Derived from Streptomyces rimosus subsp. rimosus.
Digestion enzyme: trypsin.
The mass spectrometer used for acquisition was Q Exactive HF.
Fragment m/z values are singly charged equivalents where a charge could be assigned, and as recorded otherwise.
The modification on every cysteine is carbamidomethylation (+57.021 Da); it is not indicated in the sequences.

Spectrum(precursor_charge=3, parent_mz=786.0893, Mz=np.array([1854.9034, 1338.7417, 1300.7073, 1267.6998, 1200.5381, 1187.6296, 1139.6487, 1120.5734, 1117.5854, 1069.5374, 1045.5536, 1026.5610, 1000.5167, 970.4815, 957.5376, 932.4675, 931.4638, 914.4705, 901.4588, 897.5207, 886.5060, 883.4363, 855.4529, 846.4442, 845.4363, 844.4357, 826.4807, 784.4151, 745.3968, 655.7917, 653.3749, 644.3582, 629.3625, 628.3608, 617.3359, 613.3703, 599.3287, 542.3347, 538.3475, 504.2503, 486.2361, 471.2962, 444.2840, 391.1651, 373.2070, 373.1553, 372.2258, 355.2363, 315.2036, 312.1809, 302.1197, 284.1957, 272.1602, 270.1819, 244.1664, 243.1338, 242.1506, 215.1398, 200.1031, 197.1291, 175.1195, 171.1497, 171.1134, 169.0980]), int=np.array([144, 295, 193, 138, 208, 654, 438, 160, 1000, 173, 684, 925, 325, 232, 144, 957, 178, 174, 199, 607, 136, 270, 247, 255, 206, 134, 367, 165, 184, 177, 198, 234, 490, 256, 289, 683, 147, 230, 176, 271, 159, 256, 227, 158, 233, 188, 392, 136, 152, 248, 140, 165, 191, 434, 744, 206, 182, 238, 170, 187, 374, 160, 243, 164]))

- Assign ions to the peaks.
  244.1664 → y2 +PK
315.2036 → y3 +A
372.2258 → y4 +G
471.2962 → y5 +V
542.3347 → y6 +A
613.3703 → y7 +A
826.4807 → y9 +NV
897.5207 → y10 +A
1026.5610 → y11 +E
1139.6487 → y12 +L
1267.6998 → y13 +Q
1338.7417 → y14 +A
391.1651 → b4
504.2503 → b5 +L
617.3359 → b6 +I
745.3968 → b8 +GA
302.1197 → b3-18
373.1553 → b4-18
486.2361 → b5-18
599.3287 → b6-18
1000.5167 → b11-18
242.1506 → IGA internal
272.1602 → SAL internal
284.1957 → LIG internal
355.2363 → ALIG internal
373.2070 → TSAL internal

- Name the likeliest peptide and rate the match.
  * MTSALIGASSVAQLEANVAAVGAPK, almost certain

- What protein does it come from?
  L-glyceraldehyde 3-phosphate reductase (gpr2, A0ABY3Z027), residues 295 to 319.

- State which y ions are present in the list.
  y2, y3, y4, y5, y6, y7, y9, y10, y11, y12, y13 and y14.

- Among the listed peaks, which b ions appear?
  b4, b5, b6 and b8.